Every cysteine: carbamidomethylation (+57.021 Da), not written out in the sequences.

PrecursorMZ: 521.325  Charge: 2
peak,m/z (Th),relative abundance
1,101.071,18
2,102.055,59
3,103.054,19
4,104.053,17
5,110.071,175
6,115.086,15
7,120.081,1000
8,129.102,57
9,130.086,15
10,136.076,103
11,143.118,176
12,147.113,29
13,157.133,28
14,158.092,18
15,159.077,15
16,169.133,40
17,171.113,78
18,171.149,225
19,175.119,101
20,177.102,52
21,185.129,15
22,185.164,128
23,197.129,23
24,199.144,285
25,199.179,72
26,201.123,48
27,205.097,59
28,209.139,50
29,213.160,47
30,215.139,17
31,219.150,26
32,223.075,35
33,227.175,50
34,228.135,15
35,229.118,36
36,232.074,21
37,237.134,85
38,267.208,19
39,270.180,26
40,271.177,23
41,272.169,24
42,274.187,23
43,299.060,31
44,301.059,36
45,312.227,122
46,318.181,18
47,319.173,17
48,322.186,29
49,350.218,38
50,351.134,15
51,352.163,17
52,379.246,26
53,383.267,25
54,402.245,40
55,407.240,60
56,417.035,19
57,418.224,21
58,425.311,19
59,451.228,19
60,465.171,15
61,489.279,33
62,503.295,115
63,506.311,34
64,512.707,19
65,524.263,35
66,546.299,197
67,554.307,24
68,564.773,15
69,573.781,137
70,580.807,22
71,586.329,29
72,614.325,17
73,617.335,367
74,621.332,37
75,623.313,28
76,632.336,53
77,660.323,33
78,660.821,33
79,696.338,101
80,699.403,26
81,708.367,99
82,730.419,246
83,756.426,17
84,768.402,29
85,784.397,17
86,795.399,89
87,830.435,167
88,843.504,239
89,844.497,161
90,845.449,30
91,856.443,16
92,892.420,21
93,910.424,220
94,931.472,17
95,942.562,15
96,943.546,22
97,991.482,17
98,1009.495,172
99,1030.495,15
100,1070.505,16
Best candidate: VVILAGGLGSR
Probability correct: 99%
PTMs: none
Backbone bonds with an ion: 7 of 10
Fragment assignments: 175.119 = y1, 319.173 = y3, 489.279 = y5, 546.299 = y6, 617.335 = y7, 730.419 = y8, 843.504 = y9, 199.144 = b2, 312.227 = b3, 425.311 = b4, 158.092 = y1-17, 171.149 = a2, 228.135 = int. GGL
Probable co-eluting peptide: FGLVHVDYETQVR, charge 3, m/z 521.60; its peaks: 205.097 = b2, 274.187 = y2, 318.181 = b3, 402.245 = y3, 503.295 = y4, 554.307 = b5, 632.336 = y5, 768.402 = b7, 795.399 = y6, 910.424 = y7, 931.472 = b8, 1009.495 = y8

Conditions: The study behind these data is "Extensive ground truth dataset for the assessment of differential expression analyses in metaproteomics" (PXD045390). The protease here was trypsin. These are HCD spectra acquired on Orbitrap Exploris 480.